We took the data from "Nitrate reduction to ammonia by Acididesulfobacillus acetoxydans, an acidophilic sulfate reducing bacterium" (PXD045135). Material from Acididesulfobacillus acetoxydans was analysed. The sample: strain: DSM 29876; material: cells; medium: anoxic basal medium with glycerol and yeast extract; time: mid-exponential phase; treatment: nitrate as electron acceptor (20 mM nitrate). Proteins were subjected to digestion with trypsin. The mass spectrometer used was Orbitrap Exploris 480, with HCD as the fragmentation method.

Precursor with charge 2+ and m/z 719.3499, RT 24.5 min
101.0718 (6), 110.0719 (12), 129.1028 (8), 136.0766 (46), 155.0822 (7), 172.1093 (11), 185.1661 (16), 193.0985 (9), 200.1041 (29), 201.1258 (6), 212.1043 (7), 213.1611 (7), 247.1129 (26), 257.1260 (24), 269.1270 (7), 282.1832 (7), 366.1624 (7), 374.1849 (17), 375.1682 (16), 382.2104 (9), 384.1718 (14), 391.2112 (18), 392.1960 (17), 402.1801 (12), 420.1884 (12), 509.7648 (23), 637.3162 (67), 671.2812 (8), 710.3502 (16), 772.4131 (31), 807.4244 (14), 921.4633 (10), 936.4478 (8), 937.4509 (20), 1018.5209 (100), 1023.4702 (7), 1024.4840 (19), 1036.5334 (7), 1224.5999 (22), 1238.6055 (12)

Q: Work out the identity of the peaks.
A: a1 (101.0718), immonium H (110.0719), immonium Y (136.0766), internal PG (155.0822), a2 (172.1093), b2 (200.1041), internal PN (212.1043), y2 (247.1129), b3 (257.1260), internal PNG (269.1270), y3-18 (366.1624), internal YPN (375.1682), internal PNGL (382.2104), y3 (384.1718), internal PGVH (391.2112), a4 (392.1960), b4-18 (402.1801), b4 (420.1884), y10^2 (509.7648), y6 (637.3162), b7-17 (671.2812), precursor-18^2 (710.3502), y8 (807.4244), y9 (921.4633), b10-18 (937.4509), y10 (1018.5209), b11-18 (1036.5334), y12 (1238.6055)

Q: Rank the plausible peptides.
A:
- QAGYPNGLPGVHPM (prob. 90%)